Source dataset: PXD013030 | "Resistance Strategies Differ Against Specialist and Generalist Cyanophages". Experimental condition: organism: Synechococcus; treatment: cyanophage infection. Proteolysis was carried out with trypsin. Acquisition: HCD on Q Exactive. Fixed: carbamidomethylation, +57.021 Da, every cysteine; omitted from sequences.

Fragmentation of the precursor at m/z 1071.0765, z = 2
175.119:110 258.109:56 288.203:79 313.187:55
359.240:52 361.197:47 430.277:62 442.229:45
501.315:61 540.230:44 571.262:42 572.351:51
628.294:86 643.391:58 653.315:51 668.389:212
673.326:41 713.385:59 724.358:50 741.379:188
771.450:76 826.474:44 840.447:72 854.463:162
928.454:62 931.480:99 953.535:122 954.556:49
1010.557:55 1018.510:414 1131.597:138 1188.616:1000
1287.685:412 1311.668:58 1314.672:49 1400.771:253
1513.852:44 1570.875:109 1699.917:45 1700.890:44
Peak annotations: y1 +R 175.119 | y2 +I 288.203 | y3 +A 359.240 | y4 +A 430.277 | y5 +A 501.315 | y6 +A 572.351 | y7 +A 643.391 | y9 +GA 771.450 | y10 +C 931.480 | y11 +S 1018.510 | y12 +I 1131.597 | y13 +G 1188.616 | y14 +V 1287.685 | y15 +L 1400.771 | y16 +L 1513.852 | y17 +G 1570.875 | y18 +E 1699.917 | b3 +LAQ 313.187 | b4 +E 442.229 | b6 +EG 628.294 | b7 +L 741.379 | b8 +L 854.463 | b9 +V 953.535 | b10 +G 1010.557 | b7-17 724.358 | a7 713.385 | QE internal 258.109
Ranking:
1) LAQEEGLLVGISCGAAAAAAIR (confidence 99%)
PTMs: only the fixed ones | Share of listed intensity explained: 83% | Bonds covered: 18 of 21 | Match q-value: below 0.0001 | Observed mass: 2140.138 Da | Order not fixed by the main ion series: L1-Q3, G14-A15